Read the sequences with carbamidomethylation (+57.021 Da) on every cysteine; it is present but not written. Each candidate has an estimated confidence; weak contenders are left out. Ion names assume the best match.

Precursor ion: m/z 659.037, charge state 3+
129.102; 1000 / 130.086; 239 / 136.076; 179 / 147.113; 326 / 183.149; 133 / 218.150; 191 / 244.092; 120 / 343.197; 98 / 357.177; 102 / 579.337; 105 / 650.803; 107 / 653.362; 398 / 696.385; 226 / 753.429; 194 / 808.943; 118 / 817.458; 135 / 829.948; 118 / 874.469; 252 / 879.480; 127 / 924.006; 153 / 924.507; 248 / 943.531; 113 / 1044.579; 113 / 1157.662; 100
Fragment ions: 129.102 [y1-H2O]; 130.086 [y1-NH3]; 136.076 [imm Y]; 147.113 [y1]; 218.150 [y2]; 244.092 [DQ internal]; 343.197 [b3]; 357.177 [DQL internal]; 579.337 [y10^2]; 653.362 [precursor-NH3^3]; 696.385 [y12^2]; 829.948 [b14^2]; 874.469 [y15^2]; 879.480 [b15^2]; 924.006 [y16^2]; 924.507 [y16^2 isotope]; 943.531 [y8]; 1044.579 [y9]; 1157.662 [y10]
Match: KVDQLAYLTNQRVEVAK (near certain, 99%)
PTMs: none
Elemental formula: C87H147N25O27
Monoisotopic mass: 1974.0898 Da
Intensity explained: 86%
Backbone bonds with an ion: 10 of 16

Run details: The digesting enzyme was trypsin. The instrument in this experiment was Orbitrap Astral.